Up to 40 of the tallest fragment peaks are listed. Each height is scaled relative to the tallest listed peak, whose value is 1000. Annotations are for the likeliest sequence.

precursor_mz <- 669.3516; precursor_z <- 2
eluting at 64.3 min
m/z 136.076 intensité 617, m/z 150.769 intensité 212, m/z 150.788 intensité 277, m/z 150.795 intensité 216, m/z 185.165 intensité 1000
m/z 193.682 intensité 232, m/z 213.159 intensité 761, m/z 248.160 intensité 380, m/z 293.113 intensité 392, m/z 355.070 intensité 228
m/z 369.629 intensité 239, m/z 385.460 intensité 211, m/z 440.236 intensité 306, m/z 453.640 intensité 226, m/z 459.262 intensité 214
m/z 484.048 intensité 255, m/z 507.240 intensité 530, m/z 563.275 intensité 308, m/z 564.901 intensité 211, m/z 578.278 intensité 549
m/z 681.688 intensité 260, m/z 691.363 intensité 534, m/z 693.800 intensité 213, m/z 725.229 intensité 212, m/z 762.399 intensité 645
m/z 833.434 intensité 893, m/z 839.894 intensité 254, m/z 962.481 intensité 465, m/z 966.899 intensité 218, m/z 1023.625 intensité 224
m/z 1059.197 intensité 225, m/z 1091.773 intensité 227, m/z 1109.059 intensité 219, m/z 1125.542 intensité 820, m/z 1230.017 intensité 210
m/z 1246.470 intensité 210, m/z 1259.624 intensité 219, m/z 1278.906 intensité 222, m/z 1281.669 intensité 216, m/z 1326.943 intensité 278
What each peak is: y2 +TK (248.16), y5 +GSD (507.24), y6 +A (578.28), y7 +L (691.36), y8 +A (762.40), y9 +A (833.43), y10 +E (962.48), y11 +Y (1125.54), y11(2+) (563.28), b2 +VL (213.16), a2 (185.17), YE internal (293.11), imm. Y (136.08)
Rank 1: VLYEAALAGSDTK 99%
Modifications: none | Chemical formula: C59H96N14O21 | Monoisotopic mass: 1336.6874 Da | Mass error: +0.9 ppm | Explained intensity: 56% | Cleavages seen: 8 of 12 | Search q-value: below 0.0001 | Protein: eIF5Bbm (EIF5Bbp, D5LAU2) | Residues: 344-356 | Measured neutral mass: 1336.689 Da

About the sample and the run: Taxon: Chlamydomonas reinhardtii. Recorded for this sample: material: soluble secretome of mating gametes; extract: SDS-PAGE gel slice, tryptic digest. The digestion used trypsin. Spectrometer: Orbitrap Fusion.